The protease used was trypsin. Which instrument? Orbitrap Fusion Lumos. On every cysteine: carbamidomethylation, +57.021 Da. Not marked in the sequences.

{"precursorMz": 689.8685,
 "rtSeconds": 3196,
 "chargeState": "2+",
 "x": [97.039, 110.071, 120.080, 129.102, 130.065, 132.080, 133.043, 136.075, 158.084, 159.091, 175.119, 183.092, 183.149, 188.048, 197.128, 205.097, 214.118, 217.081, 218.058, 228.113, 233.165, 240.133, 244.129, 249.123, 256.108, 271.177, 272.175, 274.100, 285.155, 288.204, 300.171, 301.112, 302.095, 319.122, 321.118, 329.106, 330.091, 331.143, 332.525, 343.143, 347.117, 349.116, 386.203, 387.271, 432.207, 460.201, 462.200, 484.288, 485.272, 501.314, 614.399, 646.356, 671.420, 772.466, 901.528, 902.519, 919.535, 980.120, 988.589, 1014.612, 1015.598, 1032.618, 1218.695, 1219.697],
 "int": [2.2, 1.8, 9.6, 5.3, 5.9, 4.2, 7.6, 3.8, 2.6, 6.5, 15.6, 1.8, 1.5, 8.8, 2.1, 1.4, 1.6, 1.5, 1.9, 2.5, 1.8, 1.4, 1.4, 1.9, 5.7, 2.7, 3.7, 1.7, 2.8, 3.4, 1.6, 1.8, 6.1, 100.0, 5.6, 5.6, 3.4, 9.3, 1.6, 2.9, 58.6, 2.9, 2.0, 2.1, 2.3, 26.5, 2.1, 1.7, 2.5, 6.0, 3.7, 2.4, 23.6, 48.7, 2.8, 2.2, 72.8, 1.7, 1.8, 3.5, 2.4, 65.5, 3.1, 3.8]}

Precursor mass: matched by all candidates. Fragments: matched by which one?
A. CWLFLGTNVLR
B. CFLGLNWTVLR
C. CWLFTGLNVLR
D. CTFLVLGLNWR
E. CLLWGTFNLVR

C. Matching b and y ions: 10 for A, 5 for B, 12 for C, 2 for D and 4 for E.

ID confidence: firm
Ions assigned: 175.12 = y1; 288.20 = y2; 387.27 = y3; 501.31 = y4; 614.40 = y5; 671.42 = y6; 772.47 = y7; 919.54 = y8; 1032.62 = y9; 1218.70 = y10; 347.12 = b2; 460.20 = b3; 271.18 = y2-NH3; 484.29 = y4-NH3; 901.53 = y8-H2O; 1014.61 = y9-H2O; 1015.60 = y9-NH3; 329.11 = b2-H2O; 133.04 = a1; 319.12 = a2; 432.21 = a3; 214.12 = int. NV; 249.12 = int. FT; 272.18 = int. WL-CO; 285.16 = int. GLN; 300.17 = int. WL; 386.20 = int. TGLN; 120.08 = imm F; 159.09 = imm W; 1219.70 = y10 iso1